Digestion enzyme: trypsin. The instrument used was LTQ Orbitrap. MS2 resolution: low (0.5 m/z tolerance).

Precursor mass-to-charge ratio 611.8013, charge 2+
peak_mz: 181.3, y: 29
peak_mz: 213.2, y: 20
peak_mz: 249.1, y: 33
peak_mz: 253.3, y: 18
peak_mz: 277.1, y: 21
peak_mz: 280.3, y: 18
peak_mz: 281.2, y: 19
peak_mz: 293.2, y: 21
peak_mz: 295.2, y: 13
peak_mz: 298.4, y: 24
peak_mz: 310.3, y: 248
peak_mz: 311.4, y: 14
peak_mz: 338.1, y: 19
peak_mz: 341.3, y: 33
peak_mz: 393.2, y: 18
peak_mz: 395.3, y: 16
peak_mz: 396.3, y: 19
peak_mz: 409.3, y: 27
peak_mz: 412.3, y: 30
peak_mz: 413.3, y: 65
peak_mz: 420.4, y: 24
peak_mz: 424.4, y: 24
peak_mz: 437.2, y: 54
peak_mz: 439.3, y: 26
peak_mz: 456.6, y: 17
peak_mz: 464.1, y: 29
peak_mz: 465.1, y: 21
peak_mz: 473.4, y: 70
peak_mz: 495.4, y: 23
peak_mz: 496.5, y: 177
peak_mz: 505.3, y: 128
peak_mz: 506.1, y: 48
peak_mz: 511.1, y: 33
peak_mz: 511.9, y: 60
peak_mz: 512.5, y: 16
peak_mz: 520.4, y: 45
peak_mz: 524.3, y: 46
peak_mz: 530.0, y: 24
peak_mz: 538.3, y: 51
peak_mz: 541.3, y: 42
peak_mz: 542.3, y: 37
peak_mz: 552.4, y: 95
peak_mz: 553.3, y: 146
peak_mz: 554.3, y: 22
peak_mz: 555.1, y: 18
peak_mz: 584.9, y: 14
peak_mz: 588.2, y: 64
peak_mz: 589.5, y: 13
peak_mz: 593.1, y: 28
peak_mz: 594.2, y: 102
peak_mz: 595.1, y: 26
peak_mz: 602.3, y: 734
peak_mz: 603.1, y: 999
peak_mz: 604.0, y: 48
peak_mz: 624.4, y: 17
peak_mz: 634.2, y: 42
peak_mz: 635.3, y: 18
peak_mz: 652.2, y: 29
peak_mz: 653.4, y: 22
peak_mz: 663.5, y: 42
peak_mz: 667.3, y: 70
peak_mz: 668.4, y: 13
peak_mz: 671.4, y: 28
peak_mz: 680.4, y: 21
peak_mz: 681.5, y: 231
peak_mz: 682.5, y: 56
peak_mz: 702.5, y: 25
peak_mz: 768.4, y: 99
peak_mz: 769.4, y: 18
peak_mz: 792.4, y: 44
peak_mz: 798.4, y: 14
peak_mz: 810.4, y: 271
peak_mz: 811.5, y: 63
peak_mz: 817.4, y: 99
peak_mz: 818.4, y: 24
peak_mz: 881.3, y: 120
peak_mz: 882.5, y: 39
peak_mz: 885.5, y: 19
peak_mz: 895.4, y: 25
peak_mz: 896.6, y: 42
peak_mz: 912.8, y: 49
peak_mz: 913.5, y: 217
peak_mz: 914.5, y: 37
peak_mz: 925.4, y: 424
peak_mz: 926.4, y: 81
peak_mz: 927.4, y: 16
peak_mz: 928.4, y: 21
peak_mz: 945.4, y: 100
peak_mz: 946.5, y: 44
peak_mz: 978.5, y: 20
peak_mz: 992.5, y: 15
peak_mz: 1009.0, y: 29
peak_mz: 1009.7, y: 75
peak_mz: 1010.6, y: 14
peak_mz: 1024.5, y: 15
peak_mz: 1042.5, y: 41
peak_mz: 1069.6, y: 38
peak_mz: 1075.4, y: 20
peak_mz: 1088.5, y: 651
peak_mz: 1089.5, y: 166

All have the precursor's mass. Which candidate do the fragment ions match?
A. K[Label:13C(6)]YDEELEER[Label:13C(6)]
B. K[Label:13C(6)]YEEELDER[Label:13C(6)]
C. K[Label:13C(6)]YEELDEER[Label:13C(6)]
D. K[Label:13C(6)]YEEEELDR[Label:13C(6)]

Answer: A
A count of matched b and y ions gives 16 for A, 10 for B, 11 for C and 10 for D.

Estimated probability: 0.99
Identified fragments: 181.3 (y1), 293.2 (y2-17), 298.4 (b2), 310.3 (y2), 413.3 (b3), 439.3 (y3), 524.3 (b4-18), 552.4 (y4), 603.1 (p-18^2), 663.5 (y5-18), 671.4 (b5), 681.5 (y5), 682.5 (y5 isotope), 792.4 (y6-18), 810.4 (y6), 811.5 (y6 isotope), 895.4 (b7-18), 896.6 (b7-17), 913.5 (b7), 914.5 (b7 isotope), 925.4 (y7), 926.4 (y7 isotope), 1042.5 (b8), 1088.5 (y8), 1089.5 (y8 isotope)